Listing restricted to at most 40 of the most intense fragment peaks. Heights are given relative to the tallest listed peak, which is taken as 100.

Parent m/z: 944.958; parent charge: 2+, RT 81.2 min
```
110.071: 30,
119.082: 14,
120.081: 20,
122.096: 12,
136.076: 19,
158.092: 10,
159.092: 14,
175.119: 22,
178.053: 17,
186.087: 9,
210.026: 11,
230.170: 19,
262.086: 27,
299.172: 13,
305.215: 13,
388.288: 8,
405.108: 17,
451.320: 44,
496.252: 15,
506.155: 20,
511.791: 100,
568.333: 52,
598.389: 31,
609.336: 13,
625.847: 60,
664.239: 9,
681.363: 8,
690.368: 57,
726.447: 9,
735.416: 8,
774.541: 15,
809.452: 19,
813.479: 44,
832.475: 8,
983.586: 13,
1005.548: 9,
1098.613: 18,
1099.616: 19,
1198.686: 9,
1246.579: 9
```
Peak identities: 813.479 -> y4, 451.320 -> y1, 598.389 -> y2, 262.086 -> b2, 120.081 -> immonium F, 506.155 -> b4, 1099.616 -> y7 isotope, 1098.613 -> y7, 405.108 -> int C(+57.02)ED, 159.092 -> immonium W, 983.586 -> y6, 305.215 -> whole tag, 726.447 -> y3
Peptide: TC(+57.02)EDWVDGISQFK(+304.21) (high)
Mods: carbamidomethylation on C2 and a TMTpro tag on K13; Calculated monoisotopic mass: 1887.8998 Da; Matched intensity: 34%; Bond coverage: 8 of 12; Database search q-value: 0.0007; From protein: Serine hydrolase BPHL (Bphl, Q8R164); Residues: 205-217

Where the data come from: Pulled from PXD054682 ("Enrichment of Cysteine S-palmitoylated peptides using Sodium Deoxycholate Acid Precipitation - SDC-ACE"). Species in the dataset: Acyrthosiphon pisum and Mus musculus. Sample details: material: tissue membrane protein fraction (pooled TMT mix of six tissues); tmt channels: kidney, heart, brain, liver, brown adipose tissue, white adipose tissue (2 replicates each), tissue mixture; extract: SDC-ACE enriched de-palmitoylated peptides; method: TMTpro labelling, high pH RP fractionation, Orbitrap Exploris 480, HCD; fraction: high pH fraction 04. The protease here was trypsin. MS/MS fragmentation: HCD.